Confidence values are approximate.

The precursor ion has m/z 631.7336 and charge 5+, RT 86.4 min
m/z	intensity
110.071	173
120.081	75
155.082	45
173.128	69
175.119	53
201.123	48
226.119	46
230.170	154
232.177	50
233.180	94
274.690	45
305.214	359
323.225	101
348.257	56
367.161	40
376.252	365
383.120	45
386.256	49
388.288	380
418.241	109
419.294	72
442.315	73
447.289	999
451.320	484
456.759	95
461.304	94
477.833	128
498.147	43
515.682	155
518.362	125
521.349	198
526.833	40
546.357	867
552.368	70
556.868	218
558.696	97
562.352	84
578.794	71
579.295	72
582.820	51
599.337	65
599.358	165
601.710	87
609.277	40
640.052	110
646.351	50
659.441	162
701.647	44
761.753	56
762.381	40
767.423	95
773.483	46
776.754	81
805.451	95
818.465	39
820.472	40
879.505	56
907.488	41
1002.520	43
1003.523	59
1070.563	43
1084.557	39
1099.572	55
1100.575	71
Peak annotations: 451.320 = y1, 442.315 = y2^2+, 477.833 = y3^2+, 521.349 = y4^2+, 556.868 = y5^2+, 515.682 = y6^3+, 558.696 = y7^3+, 601.710 = y8^3+, 640.052 = y9^3+, 376.252 = b1, 447.289 = b2, 546.357 = b3, 659.441 = b4, 348.257 = a1, 419.294 = a2, 518.362 = a3, 562.352 = EK[+304.2071] internal, 305.214 = whole tag
Top candidate: [+304.2071]-AAVLS[+79.9663]DS[+79.9663]EDEEK[+304.2071]ASAK[+304.2071]K[+304.2071]
Confidence in the match: very likely, 95%
Modified residues: a TMTpro tag on the N-terminus, phosphorylation on S5, phosphorylation on S7, a TMTpro tag on K12, a TMTpro tag on K16 and a TMTpro tag on K17; Calculated mass: 3153.6354 Da; Precursor error: -1.2 ppm; Explained intensity: 58%; Cleavages seen: 13 of 16; Protein: Protein IWS1 homolog (IWS1, Q96ST2); Protein positions: 394-410

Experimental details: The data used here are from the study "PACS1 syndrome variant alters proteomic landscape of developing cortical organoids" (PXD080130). The origin of the sample is Homo sapiens. The proteins underwent trypsin digestion. MS/MS on Orbitrap Fusion Lumos, fragmentation by HCD.